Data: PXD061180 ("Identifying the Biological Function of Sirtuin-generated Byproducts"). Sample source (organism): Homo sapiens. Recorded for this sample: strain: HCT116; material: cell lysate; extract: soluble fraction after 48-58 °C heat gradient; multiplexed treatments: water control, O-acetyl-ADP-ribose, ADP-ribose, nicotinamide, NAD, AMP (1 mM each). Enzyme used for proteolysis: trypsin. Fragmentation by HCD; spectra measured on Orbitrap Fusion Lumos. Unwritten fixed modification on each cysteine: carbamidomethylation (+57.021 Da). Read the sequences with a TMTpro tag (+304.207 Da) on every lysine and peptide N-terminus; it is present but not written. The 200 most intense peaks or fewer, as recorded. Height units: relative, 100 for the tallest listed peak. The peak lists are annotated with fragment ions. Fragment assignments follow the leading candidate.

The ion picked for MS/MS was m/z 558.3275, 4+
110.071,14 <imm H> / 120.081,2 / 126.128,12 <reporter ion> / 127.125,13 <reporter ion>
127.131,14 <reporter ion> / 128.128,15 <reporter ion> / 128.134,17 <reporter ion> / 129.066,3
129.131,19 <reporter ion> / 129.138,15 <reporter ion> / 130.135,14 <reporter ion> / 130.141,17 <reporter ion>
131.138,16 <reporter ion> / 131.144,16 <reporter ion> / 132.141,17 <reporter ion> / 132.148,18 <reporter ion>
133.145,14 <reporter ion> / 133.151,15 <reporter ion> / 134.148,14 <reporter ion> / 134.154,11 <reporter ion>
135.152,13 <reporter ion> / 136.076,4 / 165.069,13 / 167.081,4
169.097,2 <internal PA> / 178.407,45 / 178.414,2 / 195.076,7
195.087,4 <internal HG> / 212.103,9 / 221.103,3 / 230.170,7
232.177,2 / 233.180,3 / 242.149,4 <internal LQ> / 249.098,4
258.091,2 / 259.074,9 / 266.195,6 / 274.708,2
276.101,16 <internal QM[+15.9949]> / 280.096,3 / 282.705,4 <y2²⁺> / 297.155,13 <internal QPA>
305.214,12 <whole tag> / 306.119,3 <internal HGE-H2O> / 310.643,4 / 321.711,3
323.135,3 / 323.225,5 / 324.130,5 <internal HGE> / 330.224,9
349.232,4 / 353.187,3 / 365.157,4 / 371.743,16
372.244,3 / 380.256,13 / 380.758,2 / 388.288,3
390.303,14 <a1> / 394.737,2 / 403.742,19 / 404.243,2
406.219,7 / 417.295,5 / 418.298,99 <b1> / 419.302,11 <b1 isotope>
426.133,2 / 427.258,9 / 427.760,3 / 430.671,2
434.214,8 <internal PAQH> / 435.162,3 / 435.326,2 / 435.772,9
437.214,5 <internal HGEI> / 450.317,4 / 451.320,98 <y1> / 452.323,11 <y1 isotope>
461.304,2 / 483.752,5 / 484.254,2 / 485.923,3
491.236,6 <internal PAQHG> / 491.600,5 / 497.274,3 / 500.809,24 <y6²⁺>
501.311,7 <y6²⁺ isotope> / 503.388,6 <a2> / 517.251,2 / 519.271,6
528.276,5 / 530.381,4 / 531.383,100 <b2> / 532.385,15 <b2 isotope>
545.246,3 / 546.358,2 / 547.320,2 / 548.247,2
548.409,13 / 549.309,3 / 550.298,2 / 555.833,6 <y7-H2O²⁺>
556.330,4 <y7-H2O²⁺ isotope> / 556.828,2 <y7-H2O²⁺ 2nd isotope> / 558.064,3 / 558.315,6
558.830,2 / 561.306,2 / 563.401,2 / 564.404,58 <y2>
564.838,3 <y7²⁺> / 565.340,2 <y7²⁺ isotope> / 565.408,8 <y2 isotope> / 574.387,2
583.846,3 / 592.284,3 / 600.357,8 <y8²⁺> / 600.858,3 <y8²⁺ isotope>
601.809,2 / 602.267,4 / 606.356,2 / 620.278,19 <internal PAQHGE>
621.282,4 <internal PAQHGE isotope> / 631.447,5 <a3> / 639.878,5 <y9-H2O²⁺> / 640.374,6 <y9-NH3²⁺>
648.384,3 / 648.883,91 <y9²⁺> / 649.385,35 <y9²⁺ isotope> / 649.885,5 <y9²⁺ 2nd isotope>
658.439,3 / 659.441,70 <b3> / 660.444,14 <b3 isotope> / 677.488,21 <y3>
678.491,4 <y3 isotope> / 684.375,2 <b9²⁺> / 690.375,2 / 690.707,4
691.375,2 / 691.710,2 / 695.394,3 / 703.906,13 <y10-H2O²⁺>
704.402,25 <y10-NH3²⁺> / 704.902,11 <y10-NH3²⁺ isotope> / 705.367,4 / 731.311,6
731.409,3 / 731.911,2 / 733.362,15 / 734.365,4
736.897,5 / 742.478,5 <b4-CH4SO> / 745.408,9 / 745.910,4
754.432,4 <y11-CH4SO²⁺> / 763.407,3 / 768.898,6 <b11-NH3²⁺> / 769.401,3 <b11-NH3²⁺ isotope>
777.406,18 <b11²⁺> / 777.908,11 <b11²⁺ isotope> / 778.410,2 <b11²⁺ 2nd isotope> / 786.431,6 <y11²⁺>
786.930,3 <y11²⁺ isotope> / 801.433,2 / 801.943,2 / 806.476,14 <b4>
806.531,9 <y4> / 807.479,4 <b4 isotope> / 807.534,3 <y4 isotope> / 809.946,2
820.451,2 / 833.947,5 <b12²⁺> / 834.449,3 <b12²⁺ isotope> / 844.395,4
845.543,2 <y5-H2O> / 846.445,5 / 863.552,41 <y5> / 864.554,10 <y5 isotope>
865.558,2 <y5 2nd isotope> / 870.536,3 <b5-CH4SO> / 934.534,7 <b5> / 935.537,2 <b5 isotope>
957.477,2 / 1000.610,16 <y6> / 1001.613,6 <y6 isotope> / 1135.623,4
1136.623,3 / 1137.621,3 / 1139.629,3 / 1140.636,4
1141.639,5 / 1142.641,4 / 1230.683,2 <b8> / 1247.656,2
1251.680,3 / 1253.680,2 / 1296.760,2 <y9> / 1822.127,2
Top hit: LLQM[+15.9949]QPAQHGEIIK
P(correct): 99%
Theoretical neutral mass: 2229.2801 Da; Mass error: +0.4 ppm; Share of listed intensity explained: 74%; Precursor neutral mass: 2229.281 Da; Order taken from the database: none